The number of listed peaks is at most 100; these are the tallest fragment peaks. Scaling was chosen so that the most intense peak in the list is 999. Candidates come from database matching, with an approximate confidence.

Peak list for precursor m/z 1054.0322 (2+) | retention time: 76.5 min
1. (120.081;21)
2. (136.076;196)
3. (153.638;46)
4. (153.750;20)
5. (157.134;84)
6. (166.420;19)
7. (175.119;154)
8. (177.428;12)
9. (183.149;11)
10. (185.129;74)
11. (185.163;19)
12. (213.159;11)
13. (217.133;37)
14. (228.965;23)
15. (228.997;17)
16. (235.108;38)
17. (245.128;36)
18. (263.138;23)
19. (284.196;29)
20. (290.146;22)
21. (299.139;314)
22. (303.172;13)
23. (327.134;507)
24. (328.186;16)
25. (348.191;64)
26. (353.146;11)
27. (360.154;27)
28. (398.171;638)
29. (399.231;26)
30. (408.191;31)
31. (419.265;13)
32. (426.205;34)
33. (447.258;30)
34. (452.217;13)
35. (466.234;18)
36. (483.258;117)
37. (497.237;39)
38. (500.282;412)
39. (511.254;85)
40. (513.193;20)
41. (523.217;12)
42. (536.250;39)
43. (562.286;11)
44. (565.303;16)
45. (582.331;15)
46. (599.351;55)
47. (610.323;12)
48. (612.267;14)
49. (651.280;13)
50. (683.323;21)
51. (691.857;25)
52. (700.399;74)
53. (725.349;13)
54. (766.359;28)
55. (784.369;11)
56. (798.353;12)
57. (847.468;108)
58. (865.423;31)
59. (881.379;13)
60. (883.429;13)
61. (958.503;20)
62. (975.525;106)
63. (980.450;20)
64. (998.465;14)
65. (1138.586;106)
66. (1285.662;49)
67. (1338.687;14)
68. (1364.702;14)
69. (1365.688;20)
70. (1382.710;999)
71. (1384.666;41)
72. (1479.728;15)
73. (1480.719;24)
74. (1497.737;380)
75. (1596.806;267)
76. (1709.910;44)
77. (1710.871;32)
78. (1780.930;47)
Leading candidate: YYAIVDPFYQFTVPIDR (confidence 99%)
Modified residues: none | Chemical formula: C103H143N21O27 | Calculated monoisotopic mass: 2106.0462 Da | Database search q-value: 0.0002 | Precursor neutral mass: 2106.050 Da | Order not fixed by the main ion series: P14-I15
Peak labels: {"175.119": "y1", "290.146": "y2", "500.282": "y4", "599.351": "y5", "700.399": "y6", "847.468": "y7", "975.525": "y8", "1138.586": "y9", "1285.662": "y10", "1382.710": "y11", "691.857": "y11 2+", "1497.737": "y12", "1596.806": "y13", "1780.930": "y15", "327.134": "b2", "398.171": "b3", "511.254": "b4", "610.323": "b5", "725.349": "b6", "483.258": "y4-NH3", "958.503": "y8-NH3", "1364.702": "y11-H2O", "1365.688": "y11-NH3", "1479.728": "y12-H2O", "1480.719": "y12-NH3", "299.139": "a2", "582.331": "a5", "157.134": "int. AI-CO", "185.129": "int. AI", "185.163": "int. IV-CO", "213.159": "int. IV", "217.133": "int. PF-CO", "235.108": "int. YA", "245.128": "int. PF", "284.196": "int. AIV", "328.186": "int. IVD", "348.191": "int. YAI", "360.154": "int. DPF", "408.191": "int. PFY", "447.258": "int. YAIV", "523.217": "int. DPFY", "536.250": "int. PFYQ", "683.323": "int. PFYQF", "784.369": "int. PFYQFT", "120.081": "Imm-F", "136.076": "Imm-Y"}

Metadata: Experimental condition: organism: Metallosphaera javensis and Candidatus Micrarchaeota ARM-1; material: whole cells; treatment: co-culture with symbiont ARM-1. The digestion used trypsin. Spectra were recorded on Orbitrap Exploris 480 using HCD fragmentation.